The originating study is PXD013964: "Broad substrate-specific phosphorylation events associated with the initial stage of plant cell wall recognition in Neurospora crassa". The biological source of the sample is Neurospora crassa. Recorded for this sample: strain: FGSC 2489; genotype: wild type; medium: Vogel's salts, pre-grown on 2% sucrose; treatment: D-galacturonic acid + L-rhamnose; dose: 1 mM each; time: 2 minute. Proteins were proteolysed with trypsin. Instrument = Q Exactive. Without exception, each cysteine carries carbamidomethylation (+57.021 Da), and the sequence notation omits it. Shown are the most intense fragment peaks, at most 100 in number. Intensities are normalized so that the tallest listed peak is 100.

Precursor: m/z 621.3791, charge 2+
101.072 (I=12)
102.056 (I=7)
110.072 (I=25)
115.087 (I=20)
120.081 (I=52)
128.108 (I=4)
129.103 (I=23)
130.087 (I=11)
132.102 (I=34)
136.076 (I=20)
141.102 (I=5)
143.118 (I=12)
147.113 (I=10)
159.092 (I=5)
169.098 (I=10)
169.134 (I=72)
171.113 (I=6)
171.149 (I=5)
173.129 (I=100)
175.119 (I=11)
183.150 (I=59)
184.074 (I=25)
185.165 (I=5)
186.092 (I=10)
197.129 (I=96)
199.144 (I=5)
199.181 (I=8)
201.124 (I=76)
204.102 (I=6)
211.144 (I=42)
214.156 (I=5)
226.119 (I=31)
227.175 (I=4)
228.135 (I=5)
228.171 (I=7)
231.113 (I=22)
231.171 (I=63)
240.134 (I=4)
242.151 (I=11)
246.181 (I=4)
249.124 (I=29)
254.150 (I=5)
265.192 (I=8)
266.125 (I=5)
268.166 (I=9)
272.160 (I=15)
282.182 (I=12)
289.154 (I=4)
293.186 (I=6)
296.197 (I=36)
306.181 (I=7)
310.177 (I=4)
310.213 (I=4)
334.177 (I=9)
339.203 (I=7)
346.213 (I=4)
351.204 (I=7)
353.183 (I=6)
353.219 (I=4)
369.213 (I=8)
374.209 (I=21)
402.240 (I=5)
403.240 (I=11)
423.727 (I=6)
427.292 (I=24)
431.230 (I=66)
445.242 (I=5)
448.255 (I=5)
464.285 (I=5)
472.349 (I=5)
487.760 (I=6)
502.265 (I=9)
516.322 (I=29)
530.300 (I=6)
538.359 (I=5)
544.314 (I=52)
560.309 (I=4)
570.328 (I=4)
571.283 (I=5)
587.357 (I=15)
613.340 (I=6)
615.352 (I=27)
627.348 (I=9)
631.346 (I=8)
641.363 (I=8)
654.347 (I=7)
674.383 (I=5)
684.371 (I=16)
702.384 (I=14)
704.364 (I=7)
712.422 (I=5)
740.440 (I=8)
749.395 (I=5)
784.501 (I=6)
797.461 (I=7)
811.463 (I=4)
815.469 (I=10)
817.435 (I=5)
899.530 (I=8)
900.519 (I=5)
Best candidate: SIAPIYGIPVVL - 99%
Mods: none | Calculated mass: 1240.7431 Da | Precursor error: +0.4 ppm | Share of listed intensity explained: 40% | Bond coverage: 7 of 11 | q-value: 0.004 | From protein: Fructose-bisphosphate aldolase (fba, P53444) | Position in protein: 98-109
Peak labels: 132.10 (y1), 136.08 (imm Y), 173.13 (a2), 201.12 (b2), 231.17 (y2), 254.15 (b3-H2O), 268.17 (internal-GIP), 272.16 (b3), 282.18 (internal-IAP), 296.20 (internal-PVV), 310.21 (internal-IPV), 334.18 (internal-IYG), 351.20 (b4-H2O), 369.21 (b4), 374.21 (internal-PIY), 427.29 (y4), 431.23 (internal-PIYG), 445.24 (internal-APIY), 464.29 (b5-H2O), 544.31 (internal-PIYGI), 627.35 (b6-H2O), 641.36 (internal-PIYGIP), 684.37 (b7-H2O), 702.38 (b7), 797.46 (b8-H2O), 815.47 (b8)